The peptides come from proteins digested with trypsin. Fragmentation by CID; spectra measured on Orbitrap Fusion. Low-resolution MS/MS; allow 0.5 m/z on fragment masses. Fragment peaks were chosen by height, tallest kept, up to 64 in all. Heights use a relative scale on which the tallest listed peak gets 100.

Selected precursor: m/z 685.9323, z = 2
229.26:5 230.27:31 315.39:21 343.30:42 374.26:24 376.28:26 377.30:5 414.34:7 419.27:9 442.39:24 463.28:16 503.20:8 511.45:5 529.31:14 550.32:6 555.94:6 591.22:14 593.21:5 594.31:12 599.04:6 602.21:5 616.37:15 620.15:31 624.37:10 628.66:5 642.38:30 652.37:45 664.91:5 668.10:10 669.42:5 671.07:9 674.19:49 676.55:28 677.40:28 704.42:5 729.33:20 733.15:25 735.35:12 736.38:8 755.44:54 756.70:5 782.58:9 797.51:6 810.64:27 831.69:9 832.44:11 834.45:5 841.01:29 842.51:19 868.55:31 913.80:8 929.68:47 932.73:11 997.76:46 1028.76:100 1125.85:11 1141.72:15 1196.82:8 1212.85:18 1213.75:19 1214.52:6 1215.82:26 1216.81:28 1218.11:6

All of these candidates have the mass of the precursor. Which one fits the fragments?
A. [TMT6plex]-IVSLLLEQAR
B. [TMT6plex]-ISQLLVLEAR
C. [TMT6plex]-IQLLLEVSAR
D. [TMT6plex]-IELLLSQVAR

[TMT6plex]-IVSLLLEQAR, labeled A. Matches (b and y ions) = 16 for A, 5 for B, 6 for C and 4 for D.

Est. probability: 0.99
What each peak is: y9 1028.76, b5 755.44, y8 929.68, b7 997.76, b1 343.30, b6 868.55, b4 642.38, y3 374.26, b2 442.39, a1 315.39, y6 729.33, y7 842.51, y5 616.37, b3 529.31, b8 1125.85, b4-H2O 624.37, y4 503.20, b9 1196.82, a2 414.34, y2-NH3 229.26, b3-H2O 511.45